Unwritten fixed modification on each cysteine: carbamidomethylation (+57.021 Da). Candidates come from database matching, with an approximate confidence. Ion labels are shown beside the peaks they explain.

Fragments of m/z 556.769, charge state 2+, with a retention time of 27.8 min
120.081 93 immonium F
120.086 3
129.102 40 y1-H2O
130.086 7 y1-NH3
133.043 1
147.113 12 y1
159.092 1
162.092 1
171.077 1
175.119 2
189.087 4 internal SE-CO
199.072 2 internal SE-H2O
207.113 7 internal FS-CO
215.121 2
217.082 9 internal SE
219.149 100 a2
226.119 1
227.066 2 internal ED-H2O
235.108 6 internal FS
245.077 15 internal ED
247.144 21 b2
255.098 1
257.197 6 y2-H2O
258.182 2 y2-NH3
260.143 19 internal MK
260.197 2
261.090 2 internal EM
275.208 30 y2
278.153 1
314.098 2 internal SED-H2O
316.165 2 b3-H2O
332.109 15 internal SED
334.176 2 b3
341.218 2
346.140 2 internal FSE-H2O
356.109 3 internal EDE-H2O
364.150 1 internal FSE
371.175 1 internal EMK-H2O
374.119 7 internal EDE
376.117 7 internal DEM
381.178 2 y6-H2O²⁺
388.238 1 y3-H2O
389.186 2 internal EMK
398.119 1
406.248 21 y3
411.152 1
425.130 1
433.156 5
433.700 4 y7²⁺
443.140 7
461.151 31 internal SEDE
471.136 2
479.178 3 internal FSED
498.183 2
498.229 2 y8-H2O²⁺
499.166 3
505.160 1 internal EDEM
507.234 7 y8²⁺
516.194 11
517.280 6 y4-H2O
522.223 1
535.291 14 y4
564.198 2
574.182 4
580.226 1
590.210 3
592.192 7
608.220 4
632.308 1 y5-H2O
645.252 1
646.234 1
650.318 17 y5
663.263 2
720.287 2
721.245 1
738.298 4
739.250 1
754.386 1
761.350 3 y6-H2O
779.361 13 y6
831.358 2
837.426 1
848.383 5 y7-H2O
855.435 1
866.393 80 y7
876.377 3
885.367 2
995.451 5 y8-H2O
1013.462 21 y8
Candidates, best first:
1. VFSEDEMKK	99%
Modifications: none; Calculated monoisotopic mass: 1111.5220 Da; Share of listed intensity explained: 87%; Backbone bonds with an ion: 8 of 8; From protein: Carbamoyl-phosphate synthase [ammonia], mitochondrial (CPS1, P31327); Residues whose order the peaks leave open: none

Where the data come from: Material from Homo sapiens was analysed. Experimental condition: clinical group: histologically normal; time: fetal; material: liver; extract: basic reversed-phase peptide fractionation; method: basic reversed-phase fractionation, LTQ Orbitrap Elite; fraction: 35. Peptide fragmentation: HCD.